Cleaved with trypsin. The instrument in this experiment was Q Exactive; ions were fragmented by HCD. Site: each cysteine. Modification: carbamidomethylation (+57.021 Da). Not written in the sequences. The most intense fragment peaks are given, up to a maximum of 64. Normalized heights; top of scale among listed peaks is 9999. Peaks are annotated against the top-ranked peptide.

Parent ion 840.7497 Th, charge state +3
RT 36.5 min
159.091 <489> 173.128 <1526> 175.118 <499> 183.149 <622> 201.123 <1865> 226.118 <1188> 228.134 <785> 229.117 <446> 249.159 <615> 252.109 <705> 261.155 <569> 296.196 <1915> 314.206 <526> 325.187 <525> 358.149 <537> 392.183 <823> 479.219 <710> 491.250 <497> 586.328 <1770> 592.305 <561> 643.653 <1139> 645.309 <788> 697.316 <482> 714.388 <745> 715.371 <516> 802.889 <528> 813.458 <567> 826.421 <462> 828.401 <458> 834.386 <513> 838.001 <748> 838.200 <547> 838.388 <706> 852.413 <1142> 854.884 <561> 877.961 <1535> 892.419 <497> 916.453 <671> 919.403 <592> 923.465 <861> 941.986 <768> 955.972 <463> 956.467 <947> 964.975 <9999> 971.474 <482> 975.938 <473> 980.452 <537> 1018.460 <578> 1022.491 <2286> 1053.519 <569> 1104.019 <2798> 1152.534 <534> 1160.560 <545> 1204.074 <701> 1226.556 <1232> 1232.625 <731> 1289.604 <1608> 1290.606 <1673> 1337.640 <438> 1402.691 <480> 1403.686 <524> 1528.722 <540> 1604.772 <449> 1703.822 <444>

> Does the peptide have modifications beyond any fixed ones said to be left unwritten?
No modifications to list.

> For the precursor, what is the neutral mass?
2519.227 Da, which is the difference m/z − 1.00728 multiplied by 3.

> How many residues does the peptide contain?
21 amino acid residues.

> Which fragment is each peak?
261.155: y_2 +NK, 479.219: y_4 +SM, 1232.625: y_10, 1604.772: y_13 +QED, 802.889: y_13(2+), 1703.822: y_14 +V, 852.413: y_14(2+), 916.453: y_15(2+) +Q, 1022.491: y_17(2+) +DP, 1104.019: y_18(2+) +Y, 1160.560: y_19(2+) +I, 1204.074: y_20(2+) +S, 201.123: b_2 +LS, 314.206: b_3 +I, 592.305: b_5 +YD, 964.975: b_16(2+), 296.196: b_3-H2O, 955.972: b_16-H2O(2+), 956.467: b_16-NH3(2+), 173.128: a_2, 226.118: int(PQ), 228.134: int(QV), 229.117: int(DL), 325.187: int(PQV), 392.183: int(IYD), 697.316: int(PQVQED)

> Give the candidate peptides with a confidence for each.
LSIYDPQVQEDQIQRDLSMNK [99%]